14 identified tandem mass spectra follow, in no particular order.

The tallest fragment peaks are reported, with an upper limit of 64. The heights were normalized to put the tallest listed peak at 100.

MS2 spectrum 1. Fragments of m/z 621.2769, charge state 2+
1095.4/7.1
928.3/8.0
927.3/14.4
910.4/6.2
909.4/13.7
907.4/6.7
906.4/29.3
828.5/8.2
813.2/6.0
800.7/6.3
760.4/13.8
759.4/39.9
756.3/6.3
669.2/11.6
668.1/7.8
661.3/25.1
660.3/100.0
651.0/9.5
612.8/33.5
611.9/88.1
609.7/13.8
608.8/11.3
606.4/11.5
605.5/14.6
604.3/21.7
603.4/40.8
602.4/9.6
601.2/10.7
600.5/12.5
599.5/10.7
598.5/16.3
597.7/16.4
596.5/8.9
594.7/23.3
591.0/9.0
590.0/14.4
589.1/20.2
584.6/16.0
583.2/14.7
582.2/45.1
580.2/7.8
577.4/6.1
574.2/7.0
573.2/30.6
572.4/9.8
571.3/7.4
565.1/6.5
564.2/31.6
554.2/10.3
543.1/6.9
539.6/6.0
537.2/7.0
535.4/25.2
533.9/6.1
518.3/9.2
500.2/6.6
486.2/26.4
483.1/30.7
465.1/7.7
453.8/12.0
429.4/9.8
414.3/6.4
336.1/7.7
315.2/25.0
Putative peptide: DGYM(+15.99)VSSGNPAK, 99%
Calculated mass: 1240.5394 Da | Bonds covered: 9 of 11 | Source protein: 40S ribosomal protein S3 (CHLRE_02g102250v5, A0A2K3E2C7) | Neutral mass: 1240.539 Da
Identified fragments: 660.3: y7; 611.9: p-18^2; 582.2: b5; 759.4: y8; 564.2: b5-18 or y11^2; 483.1: b4; 573.2: y6; 906.4: y9; 486.2: y5; 535.4: y10^2; 661.3: y7+i; 315.2: y3; 583.2: b5+i; 927.3: b9; 760.4: y8+i; 453.8: y9^2; 669.2: b6; 554.2: a5; 928.3: b9+i; 336.1: b3; 465.1: b4-18; 1095.4: b11; 574.2: y6+i; 907.4: y9+i; 756.3: b7; 813.2: b8

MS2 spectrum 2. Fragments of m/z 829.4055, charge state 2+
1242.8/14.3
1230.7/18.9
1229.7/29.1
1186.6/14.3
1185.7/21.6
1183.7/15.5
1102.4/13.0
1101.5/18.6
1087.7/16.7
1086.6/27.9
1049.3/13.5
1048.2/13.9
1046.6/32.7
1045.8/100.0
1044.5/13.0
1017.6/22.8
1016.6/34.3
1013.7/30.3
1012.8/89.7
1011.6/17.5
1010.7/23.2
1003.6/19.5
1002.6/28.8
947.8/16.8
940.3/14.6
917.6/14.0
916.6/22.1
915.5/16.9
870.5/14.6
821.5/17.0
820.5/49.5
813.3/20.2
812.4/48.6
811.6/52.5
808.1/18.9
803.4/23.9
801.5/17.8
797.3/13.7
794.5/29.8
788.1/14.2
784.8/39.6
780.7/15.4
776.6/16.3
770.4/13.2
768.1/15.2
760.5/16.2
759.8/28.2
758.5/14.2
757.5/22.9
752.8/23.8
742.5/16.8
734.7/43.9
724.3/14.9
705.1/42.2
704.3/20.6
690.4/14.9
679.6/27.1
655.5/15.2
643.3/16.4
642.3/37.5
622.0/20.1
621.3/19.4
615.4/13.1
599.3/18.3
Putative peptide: AGTGSVVSELDPDAPSR, 90%
Calculated mass: 1656.7955 Da | Bonds covered: 5 of 16 | Source protein: Nuclear pore complex protein (CHLRE_10g425675v5, A0A2K3D9H2) | Neutral mass: 1656.796 Da
Identified fragments: 820.5: p-18^2; 642.3: y6; 1016.6: b11; 1086.6: y10; 757.5: y7; 1017.6: b11+i; 1185.7: y11; 1087.7: y10+i; 643.3: y6+i; 870.5: y8; 1186.6: y11+i; 758.5: y7+i; 770.4: b9-18

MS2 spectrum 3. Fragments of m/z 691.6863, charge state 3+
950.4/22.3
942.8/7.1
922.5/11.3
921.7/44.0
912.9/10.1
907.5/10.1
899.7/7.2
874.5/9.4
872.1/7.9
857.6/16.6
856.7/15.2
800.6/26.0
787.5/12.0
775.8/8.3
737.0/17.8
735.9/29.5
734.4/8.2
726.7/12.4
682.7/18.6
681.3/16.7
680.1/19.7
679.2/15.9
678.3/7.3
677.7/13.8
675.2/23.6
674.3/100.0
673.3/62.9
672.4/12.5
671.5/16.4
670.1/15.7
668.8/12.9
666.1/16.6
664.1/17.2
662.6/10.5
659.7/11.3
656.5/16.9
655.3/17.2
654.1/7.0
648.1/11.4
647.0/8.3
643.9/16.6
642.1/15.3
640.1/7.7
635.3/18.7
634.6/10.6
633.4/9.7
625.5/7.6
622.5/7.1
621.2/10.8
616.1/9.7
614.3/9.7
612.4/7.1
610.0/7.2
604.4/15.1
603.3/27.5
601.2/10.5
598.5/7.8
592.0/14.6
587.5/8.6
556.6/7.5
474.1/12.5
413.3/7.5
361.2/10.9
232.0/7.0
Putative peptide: KVAEENGVDVSASIAELEGR, 99%
Calculated mass: 2072.0386 Da | Bonds covered: 9 of 19 | Source protein: acetyl-CoA carboxytransferase (CHLRE_12g519100v5, A8J646) | Neutral mass: 2072.037 Da
Identified fragments: 674.3: y6; 673.3: y13^2; 921.7: b18^2; 735.9: b15^2; 603.3: y5; 800.6: b16^2; 675.2: y6+i; 643.9: b13^2; 671.5: b6; 474.1: y4; 787.5: y7; 361.2: y3; 874.5: y8; 232.0: y2

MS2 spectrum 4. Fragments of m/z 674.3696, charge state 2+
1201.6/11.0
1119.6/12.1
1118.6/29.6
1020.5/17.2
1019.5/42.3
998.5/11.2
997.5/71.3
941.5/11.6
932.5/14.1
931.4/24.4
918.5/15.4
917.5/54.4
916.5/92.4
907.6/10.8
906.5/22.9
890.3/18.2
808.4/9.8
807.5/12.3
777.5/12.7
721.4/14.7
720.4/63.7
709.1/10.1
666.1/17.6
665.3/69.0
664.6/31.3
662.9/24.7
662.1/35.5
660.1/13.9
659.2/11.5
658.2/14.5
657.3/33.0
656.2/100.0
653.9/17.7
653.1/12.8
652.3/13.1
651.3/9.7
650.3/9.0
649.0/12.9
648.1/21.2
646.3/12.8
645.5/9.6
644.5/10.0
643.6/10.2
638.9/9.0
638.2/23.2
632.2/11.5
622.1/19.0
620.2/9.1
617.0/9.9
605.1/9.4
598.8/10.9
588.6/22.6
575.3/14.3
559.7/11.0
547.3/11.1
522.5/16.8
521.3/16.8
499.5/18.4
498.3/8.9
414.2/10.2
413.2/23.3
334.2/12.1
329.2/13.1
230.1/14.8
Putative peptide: TQVLEQQNFLK, 99%
Calculated mass: 1346.7194 Da | Bonds covered: 7 of 10 | Neutral mass: 1346.725 Da
Identified fragments: 665.3: p-18^2; 1019.5: y8; 1118.6: y9; 906.5: y7; 1020.5: y8+i; 521.3: y4; 230.1: b2; 329.2: b3; 777.5: y6; 1119.6: y9+i; 941.5: b8; 1201.6: b10; 907.6: y7+i

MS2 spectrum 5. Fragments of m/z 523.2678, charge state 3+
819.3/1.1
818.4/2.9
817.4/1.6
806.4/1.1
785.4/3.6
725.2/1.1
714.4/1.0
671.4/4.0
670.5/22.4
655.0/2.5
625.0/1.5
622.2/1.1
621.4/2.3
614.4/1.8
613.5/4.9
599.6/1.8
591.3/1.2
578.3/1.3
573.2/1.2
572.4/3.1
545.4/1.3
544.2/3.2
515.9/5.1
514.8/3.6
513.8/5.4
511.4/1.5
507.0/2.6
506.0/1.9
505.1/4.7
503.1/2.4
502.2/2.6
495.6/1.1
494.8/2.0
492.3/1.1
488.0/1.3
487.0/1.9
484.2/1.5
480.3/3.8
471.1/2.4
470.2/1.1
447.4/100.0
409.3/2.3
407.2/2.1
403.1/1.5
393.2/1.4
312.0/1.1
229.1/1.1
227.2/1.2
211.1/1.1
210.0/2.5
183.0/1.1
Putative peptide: EVPVLAATLSC(+57.02)DHR, 90%
Calculated mass: 1566.7824 Da | Bonds covered: 3 of 13 | Source protein: Acetyltransferase component of pyruvate dehydrogenase complex (CHLRE_09g386735v5, A0A2K3DCF4) | Neutral mass: 1566.782 Da
Identified fragments: 447.4: y12^3; 670.5: y12^2; 515.9: y9^2; 572.4: y10^2; 407.2: b4-18

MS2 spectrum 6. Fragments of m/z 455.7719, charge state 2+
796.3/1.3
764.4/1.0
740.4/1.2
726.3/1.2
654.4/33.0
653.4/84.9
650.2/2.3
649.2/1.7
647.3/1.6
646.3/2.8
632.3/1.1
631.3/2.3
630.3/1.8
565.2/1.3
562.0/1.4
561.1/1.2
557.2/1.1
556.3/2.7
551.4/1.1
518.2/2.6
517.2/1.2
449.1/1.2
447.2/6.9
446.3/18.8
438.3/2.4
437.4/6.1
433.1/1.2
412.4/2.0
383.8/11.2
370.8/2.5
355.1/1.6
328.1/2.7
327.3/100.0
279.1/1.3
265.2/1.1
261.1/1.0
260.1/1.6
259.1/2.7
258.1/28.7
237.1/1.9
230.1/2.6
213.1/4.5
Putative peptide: SGLPPIQAK, 99%
Calculated mass: 909.5284 Da | Bonds covered: 4 of 8 | Source protein: Uncharacterized protein (CHLRE_09g387949v5, A8J135) | Neutral mass: 909.529 Da
Identified fragments: 327.3: y6^2; 653.4: y6; 654.4: y6+i; 258.1: b3; 446.3: p-18^2; 383.8: y7^2; 556.3: y5; 412.4: y8^2; 557.2: y5+i

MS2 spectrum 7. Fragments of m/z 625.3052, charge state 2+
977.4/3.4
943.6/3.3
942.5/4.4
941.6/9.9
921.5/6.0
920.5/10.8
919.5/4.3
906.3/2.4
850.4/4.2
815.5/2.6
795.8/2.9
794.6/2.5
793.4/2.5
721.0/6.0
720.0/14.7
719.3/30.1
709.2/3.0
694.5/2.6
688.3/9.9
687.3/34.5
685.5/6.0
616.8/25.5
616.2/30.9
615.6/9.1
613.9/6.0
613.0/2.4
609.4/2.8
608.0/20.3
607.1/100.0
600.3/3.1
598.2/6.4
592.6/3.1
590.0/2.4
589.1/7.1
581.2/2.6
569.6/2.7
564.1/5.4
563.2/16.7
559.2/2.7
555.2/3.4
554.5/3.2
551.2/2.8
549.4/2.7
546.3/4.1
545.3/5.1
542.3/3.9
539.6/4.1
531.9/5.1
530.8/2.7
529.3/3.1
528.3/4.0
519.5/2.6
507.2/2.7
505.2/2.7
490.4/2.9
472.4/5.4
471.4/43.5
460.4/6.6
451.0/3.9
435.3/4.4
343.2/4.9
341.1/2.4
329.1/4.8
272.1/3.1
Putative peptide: AFDTQPC(+57.02)LAAR, 85% / other, 15%
Calculated mass: 1248.5921 Da | Bonds covered: 2 of 10 | Source protein: Dynein-1-beta heavy chain, flagellar inner arm I1 complex (DHC10, Q9MBF8) | Neutral mass: 1248.596 Da
Identified fragments: 687.3: y6; 616.2: p-18^2; 563.2: b5; 688.3: y6+i; 564.1: b5+i; 545.3: b5-18; 435.3: b4; 815.5: y7

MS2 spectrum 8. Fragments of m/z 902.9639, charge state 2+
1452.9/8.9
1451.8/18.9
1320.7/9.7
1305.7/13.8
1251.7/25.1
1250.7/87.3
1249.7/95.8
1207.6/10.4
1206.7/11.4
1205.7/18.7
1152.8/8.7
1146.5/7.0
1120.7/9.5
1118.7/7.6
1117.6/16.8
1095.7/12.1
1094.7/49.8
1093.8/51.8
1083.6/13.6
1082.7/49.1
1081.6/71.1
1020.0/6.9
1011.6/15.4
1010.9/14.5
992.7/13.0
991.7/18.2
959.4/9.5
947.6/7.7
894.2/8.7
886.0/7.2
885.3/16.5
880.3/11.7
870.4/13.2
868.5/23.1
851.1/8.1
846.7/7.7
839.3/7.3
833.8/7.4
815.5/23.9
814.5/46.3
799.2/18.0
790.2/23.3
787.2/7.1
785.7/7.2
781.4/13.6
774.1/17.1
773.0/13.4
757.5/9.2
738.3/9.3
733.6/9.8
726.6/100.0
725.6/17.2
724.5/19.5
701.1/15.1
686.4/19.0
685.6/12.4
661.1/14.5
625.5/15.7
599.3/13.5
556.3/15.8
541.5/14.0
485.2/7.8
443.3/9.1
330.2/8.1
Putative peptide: IIEEAPAPGLPEEFHR, 99%
Calculated mass: 1803.9155 Da | Bonds covered: 7 of 15 | Source protein: Uncharacterized protein (CHLRE_06g278098v5, A0A2K3DNT9) | Neutral mass: 1803.913 Da
Identified fragments: 1249.7: y11; 1250.7: y11+i; 1081.6: y9; 1082.7: y9+i; 814.5: y6; 815.5: y6+i; 790.2: y14^2; 724.5: b7; 991.7: b10; 556.3: b5; 625.5: y11^2 or a6; 661.1: y12^2; 541.5: y9^2; 992.7: b10+i; 1320.7: y12; 1152.8: y10; 894.2: p-18^2; 485.2: b4; 846.7: y15^2

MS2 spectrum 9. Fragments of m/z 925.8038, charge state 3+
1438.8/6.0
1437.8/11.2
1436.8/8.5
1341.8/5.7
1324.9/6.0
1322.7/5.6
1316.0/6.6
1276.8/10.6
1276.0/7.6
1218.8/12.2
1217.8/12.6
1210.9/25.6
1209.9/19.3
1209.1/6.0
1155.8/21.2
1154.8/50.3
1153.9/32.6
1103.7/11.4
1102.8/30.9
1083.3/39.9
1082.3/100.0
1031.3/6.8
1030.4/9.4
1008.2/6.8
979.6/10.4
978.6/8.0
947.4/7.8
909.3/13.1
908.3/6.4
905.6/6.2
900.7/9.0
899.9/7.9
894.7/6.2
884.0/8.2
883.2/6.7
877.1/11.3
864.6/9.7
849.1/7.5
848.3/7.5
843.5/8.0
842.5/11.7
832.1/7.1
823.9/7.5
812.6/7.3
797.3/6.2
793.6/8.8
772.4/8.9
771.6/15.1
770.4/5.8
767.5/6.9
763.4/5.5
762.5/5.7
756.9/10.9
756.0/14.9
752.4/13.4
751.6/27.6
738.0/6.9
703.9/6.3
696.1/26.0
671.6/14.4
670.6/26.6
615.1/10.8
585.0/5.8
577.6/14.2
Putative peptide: KPDQPPVTDAGQSDWPTLGDAKQPVK, 90%
Calculated mass: 2774.3875 Da | Bonds covered: 8 of 25 | Source protein: HTH La-type RNA-binding domain-containing protein (CHLRE_10g441200v5, A0A2K3DAI3) | Neutral mass: 2774.390 Da
Identified fragments: 1153.9: y11; 670.6: y6; 771.6: y14^2; 671.6: y6+i; 577.6: y11^2; 842.5: y8; 1437.8: y13-17; 1436.8: b14; 843.5: y8+i; 978.6: b9; 899.9: y17^2; 1276.0: y24^2; 767.5: y7-18; 1438.8: y13-17+i; 762.5: b7; 1322.7: y12-17

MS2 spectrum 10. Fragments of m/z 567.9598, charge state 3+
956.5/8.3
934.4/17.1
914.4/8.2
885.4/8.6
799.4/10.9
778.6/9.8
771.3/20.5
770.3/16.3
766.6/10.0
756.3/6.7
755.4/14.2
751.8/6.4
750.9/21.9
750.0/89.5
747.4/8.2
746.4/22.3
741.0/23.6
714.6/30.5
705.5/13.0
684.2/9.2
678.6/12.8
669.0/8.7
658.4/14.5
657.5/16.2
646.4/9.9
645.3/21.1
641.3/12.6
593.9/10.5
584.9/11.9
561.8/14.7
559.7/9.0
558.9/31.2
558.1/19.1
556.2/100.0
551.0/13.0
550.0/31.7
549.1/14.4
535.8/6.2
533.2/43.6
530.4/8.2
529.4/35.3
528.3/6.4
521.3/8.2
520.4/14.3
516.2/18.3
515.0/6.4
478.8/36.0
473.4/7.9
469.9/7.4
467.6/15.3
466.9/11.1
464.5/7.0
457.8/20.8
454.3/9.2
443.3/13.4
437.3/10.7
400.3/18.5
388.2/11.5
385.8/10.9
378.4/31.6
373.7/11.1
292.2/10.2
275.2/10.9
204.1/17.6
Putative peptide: LREELEDATEQLAGK, 99%
Calculated mass: 1700.8581 Da | Bonds covered: 11 of 14 | Source protein: Uncharacterized protein (CHLRE_17g720450v5, A0A2K3CQA7) | Neutral mass: 1700.858 Da
Identified fragments: 750.0: b13^2; 478.8: b8^2; 529.4: b9^2; 714.6: b12^2; 746.4: y7; 645.3: y6; 516.2: y5; 204.1: y2; 770.3: b6; 443.3: b7^2; 641.3: b5; 584.9: b10-18^2; 388.2: y4; 466.9: y9^2; 373.7: y7^2; 275.2: y3; 385.8: b6^2; 593.9: b10^2; 646.4: y6+i; 778.6: b14^2; 885.4: b7; 956.5: b8; 747.4: y7+i; 469.9: b8-18^2; 528.3: b4

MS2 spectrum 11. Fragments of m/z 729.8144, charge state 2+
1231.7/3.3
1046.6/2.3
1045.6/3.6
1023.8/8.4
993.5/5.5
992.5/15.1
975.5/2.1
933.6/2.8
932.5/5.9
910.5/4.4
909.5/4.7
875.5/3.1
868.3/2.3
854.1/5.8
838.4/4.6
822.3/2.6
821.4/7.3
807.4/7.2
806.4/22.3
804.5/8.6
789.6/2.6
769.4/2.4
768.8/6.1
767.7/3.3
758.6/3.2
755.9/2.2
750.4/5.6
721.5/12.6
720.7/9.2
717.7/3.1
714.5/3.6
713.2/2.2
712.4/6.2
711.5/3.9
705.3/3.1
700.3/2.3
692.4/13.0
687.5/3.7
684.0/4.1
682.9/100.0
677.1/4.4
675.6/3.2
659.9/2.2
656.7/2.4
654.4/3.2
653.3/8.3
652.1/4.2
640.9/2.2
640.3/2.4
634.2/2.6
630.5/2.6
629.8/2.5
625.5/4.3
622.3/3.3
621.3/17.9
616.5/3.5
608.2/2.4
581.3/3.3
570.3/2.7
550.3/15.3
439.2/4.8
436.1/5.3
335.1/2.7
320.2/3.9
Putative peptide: FGDFWNAANTC(+57.02)R, 99%
Calculated mass: 1457.6146 Da | Bonds covered: 7 of 11 | Source protein: Eukaryotic translation initiation factor 3 subunit K (CHLRE_12g515650v5, A8JHW7) | Neutral mass: 1457.614 Da
Identified fragments: 806.4: y7; 621.3: y5; 550.3: y4; 992.5: y8; 692.4: y6; 720.7: p-18^2; 653.3: b5; 821.4: b7-17; 807.4: y7+i; 750.4: b6-17; 993.5: y8+i; 439.2: a4; 909.5: b8; 838.4: b7; 320.2: b3; 622.3: y5+i; 654.4: b5+i; 335.1: y2; 570.3: y9^2; 822.3: b7-17+i; 975.5: y8-17

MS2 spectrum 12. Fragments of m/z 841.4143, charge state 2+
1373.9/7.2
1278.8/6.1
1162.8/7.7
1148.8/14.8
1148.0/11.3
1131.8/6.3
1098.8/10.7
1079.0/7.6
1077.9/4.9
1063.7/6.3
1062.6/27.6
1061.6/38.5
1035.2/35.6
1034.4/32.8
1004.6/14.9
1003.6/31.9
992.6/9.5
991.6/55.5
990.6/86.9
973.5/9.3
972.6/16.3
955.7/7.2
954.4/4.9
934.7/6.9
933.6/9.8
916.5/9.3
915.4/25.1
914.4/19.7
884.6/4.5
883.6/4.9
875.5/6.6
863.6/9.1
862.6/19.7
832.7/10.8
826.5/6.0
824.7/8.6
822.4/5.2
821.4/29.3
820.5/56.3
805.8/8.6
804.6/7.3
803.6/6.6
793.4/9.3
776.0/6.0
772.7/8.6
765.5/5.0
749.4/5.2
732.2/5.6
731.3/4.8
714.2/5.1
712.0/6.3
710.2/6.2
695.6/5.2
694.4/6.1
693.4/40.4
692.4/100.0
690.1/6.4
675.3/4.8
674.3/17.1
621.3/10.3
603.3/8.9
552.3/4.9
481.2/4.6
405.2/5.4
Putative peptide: AFTDSVAGLQPYDAAR, 90%
Calculated mass: 1680.8107 Da | Bonds covered: 5 of 15 | Source protein: Uncharacterized protein (CHLRE_16g649600v5, A8J9J7) | Neutral mass: 1680.814 Da
Identified fragments: 692.4: y6 or b7; 990.6: y9; 820.5: y7; 991.6: y9+i; 1061.6: y10; 821.4: y7+i; 1062.6: y10+i; 862.6: b9; 674.3: b7-18 or y6-18; 972.6: b10-18 or y9-18; 832.7: p-18^2; 621.3: b6; 933.6: y8; 863.6: b9+i; 603.3: b6-18; 805.8: y15^2; 934.7: y8+i; 803.6: y7-17; 749.4: b8

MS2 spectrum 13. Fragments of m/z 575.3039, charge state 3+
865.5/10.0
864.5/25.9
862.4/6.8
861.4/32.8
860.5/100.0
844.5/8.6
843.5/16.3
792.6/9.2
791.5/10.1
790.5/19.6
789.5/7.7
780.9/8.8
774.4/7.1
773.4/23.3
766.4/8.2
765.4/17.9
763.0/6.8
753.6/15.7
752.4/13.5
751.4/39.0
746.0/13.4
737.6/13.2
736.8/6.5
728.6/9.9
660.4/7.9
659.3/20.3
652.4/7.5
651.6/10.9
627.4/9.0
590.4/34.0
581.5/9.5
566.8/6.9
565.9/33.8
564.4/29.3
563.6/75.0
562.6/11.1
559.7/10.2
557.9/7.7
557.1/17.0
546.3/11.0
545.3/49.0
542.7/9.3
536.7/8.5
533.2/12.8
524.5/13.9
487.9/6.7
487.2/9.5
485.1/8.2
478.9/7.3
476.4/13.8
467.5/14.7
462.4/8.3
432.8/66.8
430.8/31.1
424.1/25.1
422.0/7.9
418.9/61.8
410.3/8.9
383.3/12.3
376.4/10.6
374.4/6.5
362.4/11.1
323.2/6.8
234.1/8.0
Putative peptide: VTGHENLLSNNPTLSK, 99%
Calculated mass: 1722.8901 Da | Bonds covered: 7 of 15 | Neutral mass: 1722.890 Da
Identified fragments: 860.5: y8; 432.8: b8^2; 545.3: y5; 751.4: b7; 590.4: b11^2; 861.4: y8+i; 430.8: y8^2; 864.5: b8; 773.4: y7; 659.3: y6; 467.5: b9-18^2; 476.4: b9^2; 752.4: b7+i; 746.0: b14^2; 533.2: b10^2; 546.3: y5+i; 376.4: b7^2; 865.5: b8+i; 581.5: b11-18^2; 487.2: y9^2; 234.1: y2; 660.4: y6+i; 789.5: b15^2; 774.4: y7+i

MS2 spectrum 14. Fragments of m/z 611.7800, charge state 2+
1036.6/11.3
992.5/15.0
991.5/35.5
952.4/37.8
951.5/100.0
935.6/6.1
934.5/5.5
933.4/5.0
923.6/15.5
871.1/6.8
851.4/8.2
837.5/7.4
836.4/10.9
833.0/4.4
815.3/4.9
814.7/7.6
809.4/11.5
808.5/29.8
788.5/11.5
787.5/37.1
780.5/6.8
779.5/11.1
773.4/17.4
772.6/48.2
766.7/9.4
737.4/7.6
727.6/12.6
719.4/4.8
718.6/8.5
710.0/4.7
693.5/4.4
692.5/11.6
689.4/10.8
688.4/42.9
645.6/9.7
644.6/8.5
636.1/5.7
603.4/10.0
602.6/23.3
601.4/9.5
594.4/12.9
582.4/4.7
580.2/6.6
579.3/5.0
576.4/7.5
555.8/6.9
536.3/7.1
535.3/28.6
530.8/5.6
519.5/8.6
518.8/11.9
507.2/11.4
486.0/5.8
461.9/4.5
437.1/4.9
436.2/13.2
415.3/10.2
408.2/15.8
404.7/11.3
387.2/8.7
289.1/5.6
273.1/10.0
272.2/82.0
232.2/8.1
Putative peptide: AC(+57.02)GFVSDVDPR, 99%
Calculated mass: 1221.5448 Da | Bonds covered: 9 of 10 | Source protein: eIF5Bbm (EIF5Bbp, D5LAU2) | Neutral mass: 1221.545 Da
Identified fragments: 951.5: b9; 272.2: y2; 688.4: y6; 952.4: b9+i; 787.5: y7; 991.5: y9; 535.3: b5; 408.2: a4; 992.5: y9+i; 436.2: b4; 788.5: y7+i; 507.2: a5; 836.4: b8; 689.4: y6+i; 601.4: y5; 387.2: y3; 232.2: b2; 737.4: b7; 576.4: y10^2; 837.5: b8+i; 536.3: b5+i; 289.1: b3; 934.5: y8; 933.4: b9-18; 437.1: b4+i

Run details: The sample comes from Chlamydomonas reinhardtii. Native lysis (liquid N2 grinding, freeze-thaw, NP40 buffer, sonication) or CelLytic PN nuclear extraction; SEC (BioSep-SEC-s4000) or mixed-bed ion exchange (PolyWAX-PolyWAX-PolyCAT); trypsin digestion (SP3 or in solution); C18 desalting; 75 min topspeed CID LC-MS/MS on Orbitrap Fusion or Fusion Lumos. Peptides were produced with trypsin as the protease. Fragment m/z values are accurate only to about 0.5.